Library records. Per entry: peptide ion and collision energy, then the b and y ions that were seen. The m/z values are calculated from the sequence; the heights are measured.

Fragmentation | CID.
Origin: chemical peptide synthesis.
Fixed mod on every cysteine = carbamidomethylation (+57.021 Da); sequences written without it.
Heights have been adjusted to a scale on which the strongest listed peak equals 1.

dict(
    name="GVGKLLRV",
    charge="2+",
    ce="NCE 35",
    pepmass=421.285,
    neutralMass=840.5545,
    moz=[157.097,214.119,274.187,284.694,314.729,342.214,343.240,362.745,387.271,392.774,455.298,500.355,568.382,628.450,685.472],
    RelativeIntensity=[0.070,0.020,0.070,0.030,0.080,0.040,1.000,0.310,0.280,0.120,0.090,0.700,0.040,0.050,0.390],
    assignment=["b_2","b_3","y_2","b_6^2","y_5^2","b_4","y_6^2","b_7^2","y_3","y_7^2","b_5","y_4","b_6","y_5","y_6"]
)

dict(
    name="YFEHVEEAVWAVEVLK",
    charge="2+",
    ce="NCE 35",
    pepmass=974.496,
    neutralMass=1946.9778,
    moz=[359.265,488.308,577.241,587.376,658.413,676.309,681.312,730.846,754.909,795.367,805.352,819.430,844.493,892.965,901.443,934.394,943.561,1005.431,1014.598,1104.500,1143.641,1272.683,1290.579,1361.616,1371.752,1460.684,1508.811,1589.727,1688.796],
    RelativeIntensity=[0.080,0.160,0.200,0.120,0.200,0.520,0.120,0.040,0.640,0.160,0.240,0.200,0.520,0.080,0.080,0.240,0.400,0.240,0.320,0.400,0.320,1.000,0.160,0.120,0.360,0.080,0.080,0.080,0.040],
    assignment=["y_3","y_4","b_4","y_5","y_6","b_5","b_11^2","b_12^2","y_13^2","b_13^2","b_6","y_14^2","y_7","y_15^2","b_15^2","b_7","y_8","b_8","y_9","b_9","y_10","y_11","b_10","b_11","y_12","b_12","y_13","b_13","b_14"]
)

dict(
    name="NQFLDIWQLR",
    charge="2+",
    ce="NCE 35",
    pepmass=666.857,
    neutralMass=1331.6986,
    moz=[243.109,288.203,390.177,416.262,503.261,545.806,602.341,609.835,618.288,715.425,731.372,830.452,917.452,943.536,1045.510,1090.604,1158.594],
    RelativeIntensity=[0.420,0.160,0.510,0.390,0.260,0.020,0.940,0.110,0.230,0.270,0.410,0.710,0.130,0.630,0.100,1.000,0.130],
    assignment=["b_2","y_2","b_3","y_3","b_4","y_8^2","y_4","y_9^2","b_5","y_5","b_6","y_6","b_7","y_7","b_8","y_8","b_9"]
)

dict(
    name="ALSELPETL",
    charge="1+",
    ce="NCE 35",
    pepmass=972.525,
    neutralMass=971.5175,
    moz=[401.203,459.245,514.287,572.329,611.340,701.372,740.383,788.404,841.430],
    RelativeIntensity=[0.030,1.000,0.150,0.110,0.020,0.020,0.090,0.060,0.410],
    assignment=["b_4","y_4","b_5","y_5","b_6","y_6","b_7","y_7","b_8"]
)

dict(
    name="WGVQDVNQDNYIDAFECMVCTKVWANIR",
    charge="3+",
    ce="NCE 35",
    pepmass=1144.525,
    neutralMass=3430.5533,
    moz=[343.176,402.246,443.767,471.235,473.283,574.306,586.262,659.362,685.330,689.360,758.431,769.375,799.373,833.897,886.526,907.431,927.432,942.950,987.573,1000.463,1042.459,1057.005,1147.604,1156.502,1195.558,1246.672,1253.072,1317.101,1319.565,1337.572,1374.122,1377.713,1387.106,1423.657,1432.649,1481.170,1537.744,1547.676,1572.686,1618.713,1623.244,1666.786,1813.855,1884.892],
    RelativeIntensity=[0.030,0.020,0.020,0.040,0.050,0.060,0.070,0.150,0.040,0.040,0.110,0.130,0.040,0.090,0.130,0.090,0.030,0.240,0.060,0.280,0.040,0.200,0.020,0.020,0.250,0.060,0.390,0.240,0.070,0.020,1.000,0.080,0.050,0.270,0.030,0.450,0.140,0.050,0.040,0.010,0.020,0.020,0.020,0.030],
    assignment=["b_3","y_3","y_7^2","b_4","y_4","y_9^2","b_5","y_5","b_6","y_11^2","y_6","y_12^2","b_7","y_13^2","y_7","y_14^2","b_8","y_15^2","y_8","y_16^2","b_9","y_17^2","y_9","b_10","y_19^2","y_10","y_20^2","y_21^2","b_11","b_22^2","y_22^2","y_11","b_23^2","y_23^2","b_12","y_24^2","y_12","b_13","b_26^2","b_14","y_27^2","y_13","y_14","y_15"]
)